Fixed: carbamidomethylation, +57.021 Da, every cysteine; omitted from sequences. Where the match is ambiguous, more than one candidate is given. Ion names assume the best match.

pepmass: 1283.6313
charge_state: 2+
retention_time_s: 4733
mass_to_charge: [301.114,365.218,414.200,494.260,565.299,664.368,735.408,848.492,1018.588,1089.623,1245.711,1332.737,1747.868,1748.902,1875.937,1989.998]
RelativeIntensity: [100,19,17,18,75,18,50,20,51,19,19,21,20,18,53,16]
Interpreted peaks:
- y3 +AFK, 365.218
- y4 +E, 494.260
- y5 +A, 565.299
- y6 +V, 664.368
- y7 +A, 735.408
- y8 +L, 848.492
- y10 +GL, 1018.588
- y11 +A, 1089.623
- y13 +GV, 1245.711
- y14 +S, 1332.737
- y18, 1747.868
- y20 +GA, 1875.937
- y21 +N, 1989.998
- b3 +NGE, 301.114
- b4 +I, 414.200
Ranked matches:
- NGEIYNGADDNASGVAGLLAVAEAFK - 0.99
Modified residues: none; Monoisotopic mass: 2565.2347 Da; Error: +5.2 ppm; Matched intensity: 97%; Bonds covered: 15 of 25; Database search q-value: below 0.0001; Source protein: Aminopeptidase (CCNA_02588, A0A0H3CB14); Order not shown by the fragments: N1-E3, G7-A8, D9-A12, G14-V15, G17-L18, A24-K26

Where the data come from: The analysed material came from Caulobacter vibrioides. Sample details: strain: NA1000 derivative; material: cells; extract: anti-FLAG co-immunoprecipitation after formaldehyde crosslinking. Digest: trypsin. Data were collected with HCD fragmentation on Q Exactive Plus.